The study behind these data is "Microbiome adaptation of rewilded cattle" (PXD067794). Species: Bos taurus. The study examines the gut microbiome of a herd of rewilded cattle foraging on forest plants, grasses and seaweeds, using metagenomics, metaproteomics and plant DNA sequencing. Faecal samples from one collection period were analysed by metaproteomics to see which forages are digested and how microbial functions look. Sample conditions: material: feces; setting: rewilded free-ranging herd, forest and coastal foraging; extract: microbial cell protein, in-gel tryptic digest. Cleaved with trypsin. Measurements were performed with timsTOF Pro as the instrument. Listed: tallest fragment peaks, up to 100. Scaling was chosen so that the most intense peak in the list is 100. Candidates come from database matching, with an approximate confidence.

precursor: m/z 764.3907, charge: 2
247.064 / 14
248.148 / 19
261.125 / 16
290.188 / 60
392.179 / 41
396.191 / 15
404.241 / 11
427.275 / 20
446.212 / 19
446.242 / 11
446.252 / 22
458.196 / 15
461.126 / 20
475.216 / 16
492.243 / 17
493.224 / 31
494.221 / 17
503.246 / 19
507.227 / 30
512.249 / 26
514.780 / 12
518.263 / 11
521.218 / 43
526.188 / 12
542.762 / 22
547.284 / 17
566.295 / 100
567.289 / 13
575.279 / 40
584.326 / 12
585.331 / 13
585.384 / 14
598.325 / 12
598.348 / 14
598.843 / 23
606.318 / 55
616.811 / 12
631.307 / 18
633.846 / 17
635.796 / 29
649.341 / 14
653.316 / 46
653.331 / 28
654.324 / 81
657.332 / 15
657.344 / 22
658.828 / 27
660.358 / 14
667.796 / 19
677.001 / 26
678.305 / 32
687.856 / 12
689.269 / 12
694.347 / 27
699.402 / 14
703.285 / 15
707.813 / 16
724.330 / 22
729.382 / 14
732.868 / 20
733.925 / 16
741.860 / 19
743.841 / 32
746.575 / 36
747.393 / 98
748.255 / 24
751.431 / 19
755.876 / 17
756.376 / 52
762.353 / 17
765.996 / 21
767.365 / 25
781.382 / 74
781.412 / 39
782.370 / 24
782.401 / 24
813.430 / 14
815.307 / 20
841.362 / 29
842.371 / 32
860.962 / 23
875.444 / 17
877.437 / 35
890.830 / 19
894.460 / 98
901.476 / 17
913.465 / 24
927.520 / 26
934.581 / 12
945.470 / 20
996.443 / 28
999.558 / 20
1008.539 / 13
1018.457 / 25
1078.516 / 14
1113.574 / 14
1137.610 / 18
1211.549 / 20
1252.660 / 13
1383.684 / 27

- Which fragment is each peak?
  392.179 b3, 492.243 int(LQSY), 493.224 a4, 521.218 b4, 566.295 y4, 653.331 y5, 729.382 b6-H2O, 747.393 b6, 755.876 precursor-NH3++, 781.382 y6, 875.444 b7, 877.437 y7-NH3, 894.460 y7, 945.470 b8-NH3

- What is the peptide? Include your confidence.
  - LYDQ[Deamidated]LLQSYQQK, probability 0.98